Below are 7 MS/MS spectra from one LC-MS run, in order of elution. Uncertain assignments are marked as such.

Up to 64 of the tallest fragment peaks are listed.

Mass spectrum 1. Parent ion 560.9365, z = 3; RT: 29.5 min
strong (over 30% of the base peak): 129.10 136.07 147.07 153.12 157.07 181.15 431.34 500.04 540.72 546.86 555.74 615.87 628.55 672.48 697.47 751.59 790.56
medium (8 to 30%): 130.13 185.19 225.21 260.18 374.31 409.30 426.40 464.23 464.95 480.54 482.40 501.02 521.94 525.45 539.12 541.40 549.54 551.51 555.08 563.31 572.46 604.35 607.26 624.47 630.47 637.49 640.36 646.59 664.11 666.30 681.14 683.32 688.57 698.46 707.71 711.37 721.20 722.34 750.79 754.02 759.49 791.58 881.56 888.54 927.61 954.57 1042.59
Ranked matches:
  (+43.01)-HSSAAADAHGEGSSLLK: likely, 80%
Labelled peaks: y1 = 147.07 | y2 = 260.18 | y6 = 604.35 | y8 = 790.56 | y9 = 927.61 | y9²⁺ = 464.23 | y10²⁺ = 500.04 | y13²⁺ = 628.55 | y14²⁺ = 664.11 | y15²⁺ = 707.71 | y16²⁺ = 750.79 | b1 = 181.15 | b7 = 683.32 | b11²⁺ = 539.12 | b15²⁺ = 711.37 | y1-H2O = 129.10 | a1 = 153.12 | prec-H2O³⁺ = 555.08 | y8 13C = 791.58

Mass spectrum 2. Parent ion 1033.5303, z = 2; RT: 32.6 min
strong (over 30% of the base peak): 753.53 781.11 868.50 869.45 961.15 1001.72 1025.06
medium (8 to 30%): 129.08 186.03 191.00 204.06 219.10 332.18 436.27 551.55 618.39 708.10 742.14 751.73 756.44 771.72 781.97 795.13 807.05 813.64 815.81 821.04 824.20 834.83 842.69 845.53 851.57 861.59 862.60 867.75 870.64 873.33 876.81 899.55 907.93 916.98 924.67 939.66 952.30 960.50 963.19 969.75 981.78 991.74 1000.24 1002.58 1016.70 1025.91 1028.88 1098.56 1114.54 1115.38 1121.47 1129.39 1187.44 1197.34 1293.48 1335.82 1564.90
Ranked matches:
  AFLSSPEHVNRPINGN(+0.98)GKQ: likely, 75%
  AFLSSPEHVNRPIN(+0.98)GNGKQ: long shot, 20%
Labelled peaks (first sequence): y6 = 618.39 | y10 = 1098.56 | y14²⁺ = 781.11 | y17²⁺ = 924.67 | b2 = 219.10 | b12 = 1335.82 | b18²⁺ = 960.50 | y1-H2O = 129.08 | y3 or b3 = 332.18

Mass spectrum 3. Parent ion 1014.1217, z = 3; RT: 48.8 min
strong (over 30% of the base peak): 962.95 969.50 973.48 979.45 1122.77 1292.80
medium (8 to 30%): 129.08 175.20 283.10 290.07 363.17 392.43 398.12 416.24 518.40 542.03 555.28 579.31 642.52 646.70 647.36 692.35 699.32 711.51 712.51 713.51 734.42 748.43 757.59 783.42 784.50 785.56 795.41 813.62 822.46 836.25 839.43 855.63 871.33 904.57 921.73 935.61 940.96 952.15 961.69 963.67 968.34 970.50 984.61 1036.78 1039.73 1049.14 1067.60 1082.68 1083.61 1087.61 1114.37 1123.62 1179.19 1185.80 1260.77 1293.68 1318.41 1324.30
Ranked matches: none found

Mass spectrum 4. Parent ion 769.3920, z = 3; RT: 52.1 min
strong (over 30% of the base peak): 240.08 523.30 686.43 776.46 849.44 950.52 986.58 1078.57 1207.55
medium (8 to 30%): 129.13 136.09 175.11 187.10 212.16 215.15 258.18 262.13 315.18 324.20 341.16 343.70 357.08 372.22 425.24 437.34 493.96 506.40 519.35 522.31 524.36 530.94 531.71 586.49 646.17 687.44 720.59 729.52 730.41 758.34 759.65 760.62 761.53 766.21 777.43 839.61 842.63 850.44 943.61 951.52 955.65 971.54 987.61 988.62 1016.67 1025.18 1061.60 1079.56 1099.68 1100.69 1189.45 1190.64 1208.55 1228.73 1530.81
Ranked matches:
  (+43.01)-TLGGEKFPLIEQTYYPNHR: very likely, 85%
Labelled peaks: y1 = 175.11 | y4 = 523.30 | y5 = 686.43 | y5²⁺ = 343.70 | y6 = 849.44 | y6²⁺ = 425.24 | y7 = 950.52 | y8 = 1078.57 | y9 = 1207.55 | y12 = 1530.81 | y12²⁺ = 766.21 | y13²⁺ = 839.61 | y17²⁺ = 1025.18 | b2 = 258.18 | b3 = 315.18 | b4 = 372.22 | b7 = 776.46 | b8²⁺ = 437.34 | b9 = 986.58 | b9²⁺ = 493.96 | b10 = 1099.68 | b11 = 1228.73 | b13²⁺ = 729.52 | y8-NH3 = 1061.60 | b2-H2O = 240.08 | b7-H2O = 758.34 | b13-H2O²⁺ = 720.59 | Imm-Y = 136.09 | y4 13C = 524.36 | y5 13C = 687.44 | b7 13C = 777.43 | y6 13C = 850.44 | y7 13C = 951.52 | b9 13C = 987.61 | y8 13C = 1079.56 | b10 13C = 1100.69 | y9 13C = 1208.55

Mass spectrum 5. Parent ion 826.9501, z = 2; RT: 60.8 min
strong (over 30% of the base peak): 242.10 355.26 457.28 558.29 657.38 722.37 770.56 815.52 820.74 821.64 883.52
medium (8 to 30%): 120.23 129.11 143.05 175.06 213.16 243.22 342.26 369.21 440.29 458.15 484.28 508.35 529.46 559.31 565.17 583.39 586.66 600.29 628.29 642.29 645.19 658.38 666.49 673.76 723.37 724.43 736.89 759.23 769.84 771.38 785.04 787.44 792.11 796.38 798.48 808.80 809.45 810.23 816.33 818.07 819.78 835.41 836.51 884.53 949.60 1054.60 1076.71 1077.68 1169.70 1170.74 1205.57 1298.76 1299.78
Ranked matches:
  (+43.01)-VVLEDGNLLVTPGAGR: very likely, 85%
Labelled peaks: y1 = 175.06 | y5 = 457.28 | y6 = 558.29 | y7 = 657.38 | y8 = 770.56 | y9 = 883.52 | y11 = 1054.60 | y12 = 1169.70 | y13 = 1298.76 | b1 = 143.05 | b2 = 242.10 | b3 = 355.26 | b4 = 484.28 | y4-H2O = 342.26 | y5-NH3 = 440.29 | a6 = 628.29 | prec-H2O²⁺ = 818.07 | y5 13C = 458.15 | y6 13C = 559.31 | y7 13C = 658.38 | y8 13C = 771.38 | y9 13C = 884.53 | y12 13C = 1170.74 | y13 13C = 1299.78

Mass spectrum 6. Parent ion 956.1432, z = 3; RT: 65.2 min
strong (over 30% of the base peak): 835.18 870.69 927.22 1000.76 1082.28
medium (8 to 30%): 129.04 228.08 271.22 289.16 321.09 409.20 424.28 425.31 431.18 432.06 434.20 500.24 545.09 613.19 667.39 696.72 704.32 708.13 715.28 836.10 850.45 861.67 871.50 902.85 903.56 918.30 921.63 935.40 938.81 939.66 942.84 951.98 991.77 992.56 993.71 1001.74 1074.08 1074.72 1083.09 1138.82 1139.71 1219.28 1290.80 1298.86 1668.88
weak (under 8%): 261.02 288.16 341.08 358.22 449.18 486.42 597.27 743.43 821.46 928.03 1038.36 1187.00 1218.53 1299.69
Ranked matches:
  (+43.01)-VQC(+57.02)C(+57.02)LYFIAPSGHGLKPLDIEFMK: likely, 70%
Labelled peaks: y3 = 425.31 | y5 = 667.39 | y8 = 992.56 | y11 = 1290.80 | y15 = 1668.88 | y15²⁺ = 835.18 | y16²⁺ = 870.69 | y17²⁺ = 927.22 | y18²⁺ = 1000.76 | y19²⁺ = 1082.28 | y20²⁺ = 1138.82 | y21²⁺ = 1218.53 | y22²⁺ = 1298.86 | b2 = 271.22 | b3 = 431.18 | b5 = 704.32 | b6²⁺ = 434.20 | y16-H2O²⁺ = 861.67 | y17-H2O²⁺ = 918.30 | y18-H2O²⁺ = 991.77 | b6-NH3 = 850.45 | y8 13C = 993.71

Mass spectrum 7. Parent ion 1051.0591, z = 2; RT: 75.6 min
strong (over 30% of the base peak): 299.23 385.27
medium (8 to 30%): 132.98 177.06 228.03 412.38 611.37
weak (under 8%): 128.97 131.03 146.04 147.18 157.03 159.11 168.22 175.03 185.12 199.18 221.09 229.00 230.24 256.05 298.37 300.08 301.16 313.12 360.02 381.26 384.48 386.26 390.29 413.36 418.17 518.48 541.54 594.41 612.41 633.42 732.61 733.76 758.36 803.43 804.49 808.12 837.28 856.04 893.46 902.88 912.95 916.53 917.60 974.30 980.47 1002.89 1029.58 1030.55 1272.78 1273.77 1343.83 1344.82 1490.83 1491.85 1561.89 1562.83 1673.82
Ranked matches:
  (+43.01)-IAALQAFADQLIAVDHYAK: very likely, 90%
Labelled peaks: y3 = 381.26 | y4 = 518.48 | y5 = 633.42 | y6 = 732.61 | y7 = 803.43 | y8 = 916.53 | y9 = 1029.58 | y11 = 1272.78 | y12 = 1343.83 | y13 = 1490.83 | y14 = 1561.89 | b1 = 157.03 | b2 = 228.03 | b3 = 299.23 | b4 = 412.38 | b6 = 611.37 | b7 = 758.36 | b6-NH3 = 594.41 | b4 13C = 413.36 | b6 13C = 612.41 | y8 13C = 917.60 | y11 13C = 1273.77 | y12 13C = 1344.82 | y13 13C = 1491.85

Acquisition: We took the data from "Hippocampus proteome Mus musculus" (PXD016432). Sample organism: Mus musculus. The study tested whether faecal microbiota transplant from aged donor mice into antibiotic-treated young adult recipients alters the hippocampus, comparing recipients of aged-donor and age-matched adult-donor microbiota. Label-free quantitative proteomics was applied to recipient hippocampus tissue. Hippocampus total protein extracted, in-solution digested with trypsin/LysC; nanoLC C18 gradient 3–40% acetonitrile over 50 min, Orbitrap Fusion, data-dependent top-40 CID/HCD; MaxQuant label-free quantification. Digestion: trypsin. The peptide ions were fragmented by HCD; the mass spectrometer was Orbitrap Fusion ETD. Fragment tolerance: 0.5 m/z.